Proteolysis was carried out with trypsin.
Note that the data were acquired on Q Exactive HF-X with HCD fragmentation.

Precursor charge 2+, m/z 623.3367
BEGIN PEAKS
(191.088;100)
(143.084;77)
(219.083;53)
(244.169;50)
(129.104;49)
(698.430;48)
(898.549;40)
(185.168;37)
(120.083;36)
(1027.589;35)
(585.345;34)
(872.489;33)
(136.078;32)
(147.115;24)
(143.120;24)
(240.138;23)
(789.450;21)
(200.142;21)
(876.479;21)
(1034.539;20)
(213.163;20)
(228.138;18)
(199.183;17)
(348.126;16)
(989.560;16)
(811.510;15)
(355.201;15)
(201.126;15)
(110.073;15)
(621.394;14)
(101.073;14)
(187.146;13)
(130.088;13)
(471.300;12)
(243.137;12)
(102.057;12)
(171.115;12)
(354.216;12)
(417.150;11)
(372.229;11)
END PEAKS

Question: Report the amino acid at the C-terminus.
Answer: Residue: lysine (K).

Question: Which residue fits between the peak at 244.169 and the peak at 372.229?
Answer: With a residue mass of 128.059, glutamine (Q) matches the gap of 128.060.

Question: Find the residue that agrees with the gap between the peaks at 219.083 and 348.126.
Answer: The interval measures 129.043 and matches glutamate (E), residue mass 129.043.

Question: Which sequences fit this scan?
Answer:
1. SMESLLNVQPK (99%)

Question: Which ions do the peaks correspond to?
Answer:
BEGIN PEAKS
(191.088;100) [a2]
(143.084;77) [?]
(219.083;53) [b2]
(244.169;50) [y2]
(129.104;49) [y1-H2O]
(698.430;48) [y6]
(898.549;40) [y8]
(185.168;37) [?]
(120.083;36) [?]
(1027.589;35) [y9]
(585.345;34) [y5]
(872.489;33) [?]
(136.078;32) [?]
(147.115;24) [y1]
(143.120;24) [?]
(240.138;23) [?]
(789.450;21) [?]
(200.142;21) [internal-LN-CO]
(876.479;21) [?]
(1034.539;20) [?]
(213.163;20) [?]
(228.138;18) [internal-LN]
(199.183;17) [?]
(348.126;16) [b3]
(989.560;16) [?]
(811.510;15) [y7]
(355.201;15) [y3-NH3]
(201.126;15) [internal-SL]
(110.073;15) [?]
(621.394;14) [?]
(101.073;14) [imm Q]
(187.146;13) [?]
(130.088;13) [y1-NH3]
(471.300;12) [y4]
(243.137;12) [?]
(102.057;12) [imm E]
(171.115;12) [?]
(354.216;12) [y3-H2O]
(417.150;11) [b4-H2O]
(372.229;11) [y3]
END PEAKS

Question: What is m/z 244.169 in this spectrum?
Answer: At m/z 244.169 the ion is y2, which denotes the last 2 residues (PK), charge 1+.

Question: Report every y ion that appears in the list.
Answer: y1, y2, y3, y4, y5, y6, y7, y8 and y9.

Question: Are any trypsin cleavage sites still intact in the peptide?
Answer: No missed cleavages.

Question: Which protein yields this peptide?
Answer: Cd(2+)-exporting ATPase (cadA, A0AAW8RFE8, Carnobacterium divergens), residues 190 to 200; it is shared, with other genes numbering 1.